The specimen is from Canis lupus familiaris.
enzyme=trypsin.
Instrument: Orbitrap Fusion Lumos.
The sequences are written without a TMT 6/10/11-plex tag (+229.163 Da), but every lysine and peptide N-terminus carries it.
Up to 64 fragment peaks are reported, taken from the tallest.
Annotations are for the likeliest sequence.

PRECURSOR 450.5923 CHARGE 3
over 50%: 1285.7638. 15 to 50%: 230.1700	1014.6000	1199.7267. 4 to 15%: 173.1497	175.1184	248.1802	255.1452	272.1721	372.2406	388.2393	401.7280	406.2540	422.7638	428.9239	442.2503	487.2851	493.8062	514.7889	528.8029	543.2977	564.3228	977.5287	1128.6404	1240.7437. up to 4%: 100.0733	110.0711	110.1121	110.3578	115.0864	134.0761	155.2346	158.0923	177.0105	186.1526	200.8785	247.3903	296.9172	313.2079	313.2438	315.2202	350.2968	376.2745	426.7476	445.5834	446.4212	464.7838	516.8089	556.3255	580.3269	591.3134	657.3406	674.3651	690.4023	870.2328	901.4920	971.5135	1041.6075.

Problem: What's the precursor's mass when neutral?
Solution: M = (m/z − 1.00728) × 3 = 1348.755 Da.

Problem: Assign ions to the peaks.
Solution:
| m/z | ion |
|---|---|
| 158.09 | y1-NH3 |
| 175.12 | y1 |
| 230.17 | whole tag |
| 255.15 | y2-NH3 |
| 272.17 | y2 |
| 315.22 | y3++ |
| 372.24 | y4++ |
| 422.76 | y5++ |
| 442.25 | b2-CH4SO |
| 487.29 | y6++ |
| 543.30 | b3-CH4SO |
| 657.34 | b4-CH4SO |
| 1014.60 | b5-CH4SO |

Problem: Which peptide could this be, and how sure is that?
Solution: M(+15.99)ETNKPR, almost certain